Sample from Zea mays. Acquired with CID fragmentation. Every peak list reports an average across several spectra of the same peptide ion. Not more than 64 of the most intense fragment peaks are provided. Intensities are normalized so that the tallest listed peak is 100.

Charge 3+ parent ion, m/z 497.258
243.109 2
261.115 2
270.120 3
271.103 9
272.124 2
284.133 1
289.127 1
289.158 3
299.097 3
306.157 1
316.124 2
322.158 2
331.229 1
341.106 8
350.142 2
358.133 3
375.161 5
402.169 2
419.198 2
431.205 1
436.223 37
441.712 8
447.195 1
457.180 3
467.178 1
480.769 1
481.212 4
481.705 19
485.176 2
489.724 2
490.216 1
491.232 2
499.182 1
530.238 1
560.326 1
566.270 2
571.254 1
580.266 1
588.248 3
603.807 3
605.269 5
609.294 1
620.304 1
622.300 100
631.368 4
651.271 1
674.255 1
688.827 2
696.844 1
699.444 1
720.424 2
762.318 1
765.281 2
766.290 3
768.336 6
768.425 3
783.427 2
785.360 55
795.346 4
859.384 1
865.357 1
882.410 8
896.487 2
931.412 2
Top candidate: PWFYQHAQTALK, 0.90
Modified residues: none
Share of listed intensity explained: 7%
Stretches of unproven order: Q8-T9, A10-K12
Identified fragments: 331.229 (y(3)), 560.326 (y(5)), 631.368 (y(6)), 768.425 (y(7)), 896.487 (y(8)), 603.807 (y(10) 2+), 696.844 (y(11) 2+), 284.133 (b(2)), 431.205 (b(3)), 859.384 (b(6)), 580.266 (b(9) 2+), 571.254 (b(9)-H2O 2+), 491.232 (precursor-H2O 3+)